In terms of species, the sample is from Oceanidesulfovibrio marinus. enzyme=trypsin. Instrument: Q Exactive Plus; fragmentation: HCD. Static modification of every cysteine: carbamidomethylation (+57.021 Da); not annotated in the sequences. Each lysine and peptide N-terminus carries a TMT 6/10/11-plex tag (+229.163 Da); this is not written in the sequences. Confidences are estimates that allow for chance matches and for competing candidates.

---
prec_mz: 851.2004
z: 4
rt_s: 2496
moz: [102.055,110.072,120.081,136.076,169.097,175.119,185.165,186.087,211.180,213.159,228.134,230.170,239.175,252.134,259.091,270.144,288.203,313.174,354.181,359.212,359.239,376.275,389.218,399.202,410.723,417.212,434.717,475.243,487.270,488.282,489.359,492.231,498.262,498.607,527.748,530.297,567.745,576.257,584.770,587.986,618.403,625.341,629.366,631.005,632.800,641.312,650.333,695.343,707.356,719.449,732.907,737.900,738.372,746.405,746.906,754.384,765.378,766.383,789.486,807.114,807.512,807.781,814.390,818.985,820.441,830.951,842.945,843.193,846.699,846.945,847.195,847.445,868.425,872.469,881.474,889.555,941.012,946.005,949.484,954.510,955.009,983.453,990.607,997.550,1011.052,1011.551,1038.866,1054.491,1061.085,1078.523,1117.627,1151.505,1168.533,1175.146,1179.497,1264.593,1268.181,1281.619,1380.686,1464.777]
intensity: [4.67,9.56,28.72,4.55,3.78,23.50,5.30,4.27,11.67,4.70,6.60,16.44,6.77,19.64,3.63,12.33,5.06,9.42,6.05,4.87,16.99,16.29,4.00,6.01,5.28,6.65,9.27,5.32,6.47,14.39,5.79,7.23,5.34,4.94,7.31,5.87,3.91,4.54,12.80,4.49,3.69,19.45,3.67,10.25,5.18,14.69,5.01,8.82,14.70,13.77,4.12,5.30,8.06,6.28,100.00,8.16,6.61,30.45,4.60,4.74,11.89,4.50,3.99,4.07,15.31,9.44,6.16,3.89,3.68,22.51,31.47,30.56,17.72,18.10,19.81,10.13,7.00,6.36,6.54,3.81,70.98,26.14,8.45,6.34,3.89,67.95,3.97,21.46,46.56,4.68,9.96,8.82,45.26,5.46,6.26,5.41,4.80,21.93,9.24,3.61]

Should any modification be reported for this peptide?
Modifications to report: none.

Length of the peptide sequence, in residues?
Number of residues: 26.

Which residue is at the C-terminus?
The residue is arginine (R).

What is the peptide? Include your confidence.
1) EQYGIEEGKPATFIVLNADNEHEAIR [high, 99%]

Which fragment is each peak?
746.906 → b9^2
955.009 → b13^2
1011.551 → b14^2
1061.085 → b15^2
1168.533 → y10
847.195 → p-17^4 isotope
847.445 → p-17^4 2nd isotope
120.081 → F immonium
983.453 → y8
175.119 → y1
846.945 → p-17^4
1281.619 → y11
1054.491 → y9
881.474 → b12^2
252.134 → y6^3
625.341 → y5
872.469 → b12-18^2
868.425 → y7
359.239 → y3
230.170 → intact tag
820.441 → b5
707.356 → b4
641.312 → y11^2
488.282 → y4
584.770 → y10^2
270.144 → int(PAT)
1117.627 → b16^2
110.072 → H immonium
830.951 → b11^2
313.174 → y5^2
434.717 → y7^2
1380.686 → y12
1151.505 → y10-17
754.384 → y6
527.748 → y9^2
492.231 → y8^2
417.212 → int(PATF)
228.134 → int(LN)
949.484 → b6
487.270 → b2
946.005 → b13-18^2
530.297 → int(PATFI)
1264.593 → y11-17
185.165 → int(IV-28)
737.900 → b9-18^2
632.800 → y11-17^2
288.203 → y2
650.333 → b3
359.212 → b1
213.159 → int(IV)
1078.523 → b7
102.055 → E immonium
136.076 → Y immonium
576.257 → y10-17^2
186.087 → int(NA)
1038.866 → b24^3
169.097 → int(PA)
846.699 → p-18^4
629.366 → int(PATFIV)
259.091 → int(EE)